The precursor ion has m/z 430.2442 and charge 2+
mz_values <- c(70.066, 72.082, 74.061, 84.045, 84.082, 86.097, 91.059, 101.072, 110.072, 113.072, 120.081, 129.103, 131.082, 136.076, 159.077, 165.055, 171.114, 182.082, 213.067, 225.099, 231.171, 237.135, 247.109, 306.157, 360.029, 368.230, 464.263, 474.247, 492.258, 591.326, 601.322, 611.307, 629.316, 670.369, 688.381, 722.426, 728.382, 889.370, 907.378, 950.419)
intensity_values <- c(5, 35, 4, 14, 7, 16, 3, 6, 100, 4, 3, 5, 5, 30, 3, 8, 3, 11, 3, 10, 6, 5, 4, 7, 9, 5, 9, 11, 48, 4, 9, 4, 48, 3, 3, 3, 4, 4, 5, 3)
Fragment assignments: [(231.171, "y2 +VL"), (368.230, "y3 +H"), (722.426, "y7"), (225.099, "b2 +HS"), (492.258, "b5 +GPI"), (629.316, "b6 +H"), (728.382, "b7 +V"), (474.247, "b5-18"), (611.307, "b6-18"), (306.157, "b6-18^2"), (464.263, "a5"), (601.322, "a6"), (237.135, "HV internal"), (70.066, "imm. P"), (72.082, "imm. V"), (86.097, "imm. L/I"), (110.072, "imm. H")]
Candidate sequences: {"HSGPIHVL": 0.99}
PTMs: none
Error: +3.1 ppm
Explained intensity: 69%
Cleavages seen: 5 of 7
Protein: Transcription factor E2F5 (E2F5, Q15329)
Residues: 220-227
Taxon: Homo sapiens
Precursor neutral mass: 858.474 Da
Stretches of unproven order: G3-I5

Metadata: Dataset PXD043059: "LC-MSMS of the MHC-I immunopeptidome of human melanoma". Sample origin: Homo sapiens. Recorded for this sample: extract: MHC class I immunoprecipitated peptides. The experiment did not involve protease digestion of the sample. What were the spectra measured on? orbitrap.